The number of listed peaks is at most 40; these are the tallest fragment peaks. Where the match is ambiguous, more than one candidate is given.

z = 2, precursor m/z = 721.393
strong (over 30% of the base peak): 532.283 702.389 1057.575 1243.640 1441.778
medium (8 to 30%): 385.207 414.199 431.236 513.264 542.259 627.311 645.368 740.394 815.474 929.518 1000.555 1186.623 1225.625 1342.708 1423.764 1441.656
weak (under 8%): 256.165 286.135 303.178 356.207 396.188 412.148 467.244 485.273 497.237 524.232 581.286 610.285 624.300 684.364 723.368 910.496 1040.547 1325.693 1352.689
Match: VVGEGANLGLTQAGR (prob. 99%)
Matched intensity: 82%
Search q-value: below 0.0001
Organism: Caulobacter vibrioides
Order not fixed by the main ion series: A13-R15
Ions assigned: 256.17: b3+, 303.18: y3+, 385.21: b4+, 431.24: y4+, 485.27: a6+, 513.26: b6+, 532.28: y5+, 610.29: b7-NH3+, 627.31: b7+, 645.37: y6+, 702.39: y7+, 723.37: b8-NH3+, 740.39: b8+, 815.47: y8+, 910.50: b10+, 929.52: y9+, 1000.56: y10+, 1040.55: y11-NH3+, 1057.58: y11+, 1186.62: y12+, 1225.63: y13-H2O+, 1243.64: y13+, 1325.69: y14-NH3+, 1342.71: y14+, 1441.78: p+

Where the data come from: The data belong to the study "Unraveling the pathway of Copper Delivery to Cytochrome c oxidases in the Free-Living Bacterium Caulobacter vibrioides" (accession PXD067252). The sample was obtained from Caulobacter vibrioides NA1000. Sample details: strain: NA1000; material: whole cells. Digestion: trypsin. Run on timsTOF Pro.